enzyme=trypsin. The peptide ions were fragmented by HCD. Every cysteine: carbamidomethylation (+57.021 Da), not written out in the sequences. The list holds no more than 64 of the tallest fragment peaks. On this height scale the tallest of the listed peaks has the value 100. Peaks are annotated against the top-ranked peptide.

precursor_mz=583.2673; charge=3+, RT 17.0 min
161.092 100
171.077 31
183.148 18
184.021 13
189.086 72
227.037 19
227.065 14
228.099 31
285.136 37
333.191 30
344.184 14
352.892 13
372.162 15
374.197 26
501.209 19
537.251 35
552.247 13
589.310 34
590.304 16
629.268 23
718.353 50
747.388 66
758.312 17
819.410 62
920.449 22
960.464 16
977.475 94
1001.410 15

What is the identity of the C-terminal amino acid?
Lysine, written K.

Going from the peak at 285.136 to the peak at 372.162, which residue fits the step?
Delta = 87.026; match: serine (S) (residue mass 87.032).

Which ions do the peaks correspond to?
537.251 y5 | 747.388 y7 | 374.197 y7++ | 285.136 b2 | 372.162 b3 | 501.209 b4 | 629.268 b5 | 758.312 b6

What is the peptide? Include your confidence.
HFSEQEDQPISDTSK, probability 99%

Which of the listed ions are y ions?
y5 and y7.

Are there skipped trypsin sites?
No, none.

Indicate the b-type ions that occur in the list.
b2, b3, b4, b5 and b6.

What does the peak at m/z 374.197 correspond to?
Ion y7++ is the peak at m/z 374.197: the last 7 residues (PISDTSK), charge 2+.